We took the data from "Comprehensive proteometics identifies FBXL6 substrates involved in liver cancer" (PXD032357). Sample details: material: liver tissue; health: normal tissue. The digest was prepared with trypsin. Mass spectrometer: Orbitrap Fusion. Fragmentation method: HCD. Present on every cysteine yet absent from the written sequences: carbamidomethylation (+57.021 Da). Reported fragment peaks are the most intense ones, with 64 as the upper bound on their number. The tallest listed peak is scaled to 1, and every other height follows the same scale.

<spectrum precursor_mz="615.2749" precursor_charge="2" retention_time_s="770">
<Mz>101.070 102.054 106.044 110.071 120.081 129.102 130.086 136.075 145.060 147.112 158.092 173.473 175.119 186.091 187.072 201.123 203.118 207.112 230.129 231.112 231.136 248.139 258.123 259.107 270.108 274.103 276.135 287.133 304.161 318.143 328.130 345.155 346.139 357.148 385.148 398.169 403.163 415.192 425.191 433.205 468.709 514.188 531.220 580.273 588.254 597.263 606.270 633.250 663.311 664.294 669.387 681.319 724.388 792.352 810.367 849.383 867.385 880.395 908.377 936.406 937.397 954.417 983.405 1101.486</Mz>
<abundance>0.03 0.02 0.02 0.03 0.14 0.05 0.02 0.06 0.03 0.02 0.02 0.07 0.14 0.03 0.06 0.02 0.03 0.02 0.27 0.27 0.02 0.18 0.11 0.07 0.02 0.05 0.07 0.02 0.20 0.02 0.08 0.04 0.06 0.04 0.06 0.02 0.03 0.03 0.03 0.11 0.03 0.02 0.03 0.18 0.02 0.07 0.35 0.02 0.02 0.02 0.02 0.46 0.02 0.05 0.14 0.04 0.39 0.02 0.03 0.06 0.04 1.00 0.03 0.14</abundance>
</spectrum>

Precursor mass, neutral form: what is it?
1228.535 Da, found by subtracting 1.00728 from the m/z and multiplying the difference by 2.

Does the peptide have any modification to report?
No reportable modification.

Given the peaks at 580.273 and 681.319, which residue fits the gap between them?
Gap 101.046: threonine (T), residue mass 101.048.

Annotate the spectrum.
y1+ (175.119), y2+ (304.161), y3+ (433.205), y4+ (580.273), y5+ (681.319), y6+ (810.367), y7+ (867.385), y8+ (954.417), y9+ (1101.486), b2+ (276.135), y1-NH3+ (158.092), y2-NH3+ (287.133), y3-H2O+ (415.192), y5-H2O+ (663.311), y5-NH3+ (664.294), y6-H2O+ (792.352), y7-H2O++ (425.191), y8-H2O+ (936.406), y8-NH3+ (937.397), y8-H2O++ (468.709), b2-H2O+ (258.123), b2-NH3+ (259.107), b3-H2O+ (345.155), b3-NH3+ (346.139), b4-NH3+ (403.163), b5-H2O+ (531.220), b6-NH3+ (633.250), b8-H2O+ (908.377), a1+ (101.070), a2+ (248.139), p-H2O++ (606.270), internal-SG (145.060), internal-GE (187.072), internal-SGE (274.103), imm. E (102.054), imm. F (120.081)

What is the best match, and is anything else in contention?
QFSGETFEER
Probability: 99%

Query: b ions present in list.
b2.

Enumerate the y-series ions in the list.
y1, y2, y3, y4, y5, y6, y7, y8 and y9.

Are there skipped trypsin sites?
Count: 0.